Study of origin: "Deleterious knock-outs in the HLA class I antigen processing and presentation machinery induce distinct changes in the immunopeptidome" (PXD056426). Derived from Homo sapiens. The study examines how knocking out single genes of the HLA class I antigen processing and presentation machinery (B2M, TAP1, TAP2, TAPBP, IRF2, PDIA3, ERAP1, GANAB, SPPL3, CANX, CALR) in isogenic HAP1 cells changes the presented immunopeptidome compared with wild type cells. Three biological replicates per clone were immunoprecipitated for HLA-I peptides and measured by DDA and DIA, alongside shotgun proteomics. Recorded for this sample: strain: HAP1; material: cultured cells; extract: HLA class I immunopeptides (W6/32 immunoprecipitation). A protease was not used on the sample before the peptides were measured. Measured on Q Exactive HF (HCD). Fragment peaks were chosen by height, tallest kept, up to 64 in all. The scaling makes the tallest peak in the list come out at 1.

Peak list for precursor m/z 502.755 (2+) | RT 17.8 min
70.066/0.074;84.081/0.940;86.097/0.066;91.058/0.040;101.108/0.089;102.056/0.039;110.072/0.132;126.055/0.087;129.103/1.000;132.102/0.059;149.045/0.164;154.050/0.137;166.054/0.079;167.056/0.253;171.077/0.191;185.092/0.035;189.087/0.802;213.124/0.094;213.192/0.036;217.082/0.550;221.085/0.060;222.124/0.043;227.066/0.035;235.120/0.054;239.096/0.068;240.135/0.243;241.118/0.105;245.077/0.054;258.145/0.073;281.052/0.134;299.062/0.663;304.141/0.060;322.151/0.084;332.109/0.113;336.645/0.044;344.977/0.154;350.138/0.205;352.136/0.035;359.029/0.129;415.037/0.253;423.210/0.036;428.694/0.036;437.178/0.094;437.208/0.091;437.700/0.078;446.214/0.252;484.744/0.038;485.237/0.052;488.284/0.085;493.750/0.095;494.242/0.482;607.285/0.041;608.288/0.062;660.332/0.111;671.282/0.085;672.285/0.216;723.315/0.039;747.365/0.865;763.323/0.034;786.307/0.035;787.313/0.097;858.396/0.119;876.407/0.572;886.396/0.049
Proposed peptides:
1. KESGDREAL [0.99]
PTMs: none
Formula: C40H69N13O17
Monoisotopic mass: 1003.4934 Da
Residues whose order the peaks leave open: G4-D5, R6-A8
Fragment annotation:
132.102,y1
488.284,y4
660.332,y6
747.365,y7
876.407,y8
258.145,b2
437.208,b8 2+
858.396,y8-H2O
240.135,b2-H2O
241.118,b2-NH3
428.694,b8-NH3 2+
101.108,a1
493.750,p-H2O 2+
494.242,p-NH3 2+
84.081,imm(K-NH3)
86.097,imm(L/I)
102.056,imm(E)
Probably mixed in: SEDPSHPSM(+15.99)/2 at m/z 501.70, with y1 166.054, b2 217.082, b3 332.109, y3 350.138, y6 671.282, y7 786.307